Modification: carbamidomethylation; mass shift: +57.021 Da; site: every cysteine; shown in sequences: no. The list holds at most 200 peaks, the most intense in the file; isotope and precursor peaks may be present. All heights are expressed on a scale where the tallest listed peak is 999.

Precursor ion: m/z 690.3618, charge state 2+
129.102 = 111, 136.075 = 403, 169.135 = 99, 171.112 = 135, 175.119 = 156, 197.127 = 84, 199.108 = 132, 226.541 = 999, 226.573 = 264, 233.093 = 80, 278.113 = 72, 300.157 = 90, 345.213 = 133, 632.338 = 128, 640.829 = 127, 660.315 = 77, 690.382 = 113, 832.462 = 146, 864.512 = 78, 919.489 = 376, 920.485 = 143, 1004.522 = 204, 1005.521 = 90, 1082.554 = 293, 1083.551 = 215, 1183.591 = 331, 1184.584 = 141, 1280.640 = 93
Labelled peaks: y1 = 175.119, y5 = 632.338, y7 = 832.462, y8 = 919.489, y9 = 1082.554, y10 = 1183.591, y11 = 1280.640, y11++ = 640.829, b2 = 197.127, a2 = 169.135, int(PT-CO) = 171.112, int(PT) = 199.108, immonium Y = 136.075, y8 M+1 = 920.485, y9 M+1 = 1083.551, y10 M+1 = 1184.584
Proposed peptides:
  VPTYSTVTQLDR [99%]
Molecular formula: C60H98N16O21
Matched intensity: 57%
Cleavages seen: 7 of 11
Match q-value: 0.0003
Observed mass: 1378.709 Da
Order taken from the database: T6-V7, T8-D11

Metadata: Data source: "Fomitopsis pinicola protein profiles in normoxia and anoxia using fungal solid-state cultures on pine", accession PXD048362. Taxonomy: Fomitopsis pinicola. Proteolytic enzyme: trypsin. Acquired on Orbitrap Exploris 480.